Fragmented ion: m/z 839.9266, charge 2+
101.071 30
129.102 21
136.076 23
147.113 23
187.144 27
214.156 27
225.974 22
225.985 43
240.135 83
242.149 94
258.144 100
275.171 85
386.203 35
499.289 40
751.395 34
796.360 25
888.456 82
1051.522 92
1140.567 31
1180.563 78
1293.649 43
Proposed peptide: [Carbamyl]-TLQIEYHFETVQK [90%]
Mods: carbamylation on the N-terminus; Elemental formula: C76H115N19O24; Theoretical neutral mass: 1677.8362 Da; Precursor error: +1.4 ppm; Share of listed intensity explained: 86%; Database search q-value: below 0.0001; Neutral mass: 1677.839 Da; Residues the ladder does not order: T1-L2, F8-V11
Peaks accounted for:
101.071,imm Q
129.102,y1-H2O
136.076,imm Y
147.113,y1
214.156,int LQ-CO
240.135,b2-H2O
242.149,int LQ
258.144,b2
275.171,y2
386.203,b3
499.289,b4
751.395,y6
888.456,y7
1051.522,y8
1180.563,y9
1293.649,y10

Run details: The sample was taken from Mus musculus. A biotinylated, photoreactive chemoproteomics probe mimicking the osteogenic oxysterol 20(S)-hydroxycholesterol was used to map its protein interactors in membranes of living mouse fibroblasts. Probe pulldowns with competition by 20(S)-hydroxycholesterol and related sterols were quantified by TMT multiplexing or label-free analysis. The sample: strain: NIH3T3; material: cell lysate; extract: biotinylated 20(S)-hydroxycholesterol probe pulldown. The proteins were cleaved with trypsin. The peptide ions were fragmented by HCD.